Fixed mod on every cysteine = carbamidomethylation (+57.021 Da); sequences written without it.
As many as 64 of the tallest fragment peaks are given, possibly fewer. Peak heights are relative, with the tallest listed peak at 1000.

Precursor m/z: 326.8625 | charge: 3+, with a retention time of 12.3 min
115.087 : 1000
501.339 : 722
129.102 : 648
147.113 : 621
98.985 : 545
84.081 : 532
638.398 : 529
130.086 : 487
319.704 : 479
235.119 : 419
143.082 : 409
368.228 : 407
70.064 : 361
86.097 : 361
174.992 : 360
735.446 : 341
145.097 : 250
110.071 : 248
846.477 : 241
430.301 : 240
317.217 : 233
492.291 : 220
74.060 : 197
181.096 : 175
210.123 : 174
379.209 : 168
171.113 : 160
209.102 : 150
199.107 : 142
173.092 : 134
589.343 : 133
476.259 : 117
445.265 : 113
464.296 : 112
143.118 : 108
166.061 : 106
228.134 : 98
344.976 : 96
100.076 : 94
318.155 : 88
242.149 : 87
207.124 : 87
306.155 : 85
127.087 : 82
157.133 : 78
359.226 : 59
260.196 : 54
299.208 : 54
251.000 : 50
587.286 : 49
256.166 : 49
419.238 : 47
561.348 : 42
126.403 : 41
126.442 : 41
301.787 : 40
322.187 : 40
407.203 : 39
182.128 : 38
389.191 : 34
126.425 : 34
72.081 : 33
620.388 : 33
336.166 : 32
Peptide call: AATPHAIGLK (confident)
Theoretical neutral mass: 977.5658 Da | Matched intensity: 79% | Bond coverage: 8 of 9 | Protein: Uncharacterized protein (SMACR_01511, A0A8S8ZJU7) | Protein positions: 477-486 | Observed mass: 977.566 Da | Order not shown by the fragments: none
Annotation: 115.087 -> a2 | 501.339 -> y5 | 129.102 -> y1-18 | 147.113 -> y1 | 84.081 -> imm. K-17 | 638.398 -> y6 | 130.086 -> y1-17 | 319.704 -> y6^2+ | 235.119 -> PH internal | 143.082 -> b2 | 368.228 -> y7^2+ | 70.064 -> imm. P | 86.097 -> imm. L/I | 735.446 -> y7 | 145.097 -> AT-28 internal | 110.071 -> imm. H | 430.301 -> y4 | 317.217 -> y3 | 74.060 -> y1^2+ | 181.096 -> TP-18 internal | 379.209 -> HAIG internal | 171.113 -> IG internal | 209.102 -> HA internal | 199.107 -> TP internal | 173.092 -> AT internal | 589.343 -> PHAIGL internal | 476.259 -> PHAIG internal | 445.265 -> y9-18^2+ | 143.118 -> IG-28 internal | 318.155 -> TPH-18 internal | 242.149 -> AIG internal | 207.124 -> PH-28 internal | 306.155 -> PHA internal | 260.196 -> y2 | 299.208 -> y3-18 | 419.238 -> PHAI internal | 322.187 -> HAI internal | 407.203 -> ATPH internal | 336.166 -> TPH internal

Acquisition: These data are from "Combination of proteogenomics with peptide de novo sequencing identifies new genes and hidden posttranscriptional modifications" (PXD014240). This one is from Sordaria macrospora. Mycelium ground in liquid nitrogen, buffer extraction, ethanol precipitation, trypsin or GluC digestion; fractionated peptides on Ultimate 3000 nanoLC with Q Exactive HF, or unfractionated on Orbitrap Fusion Lumos for label-free quantification and PRM; PEAKS searches. Conditions of this sample: strain: R19027 (wild type); genotype: wild type; genome: PRJNA391581; material: mycelium; time: 7 days; medium: BMM liquid medium; method: trypsin digestion, pH 8. The digestion used trypsin.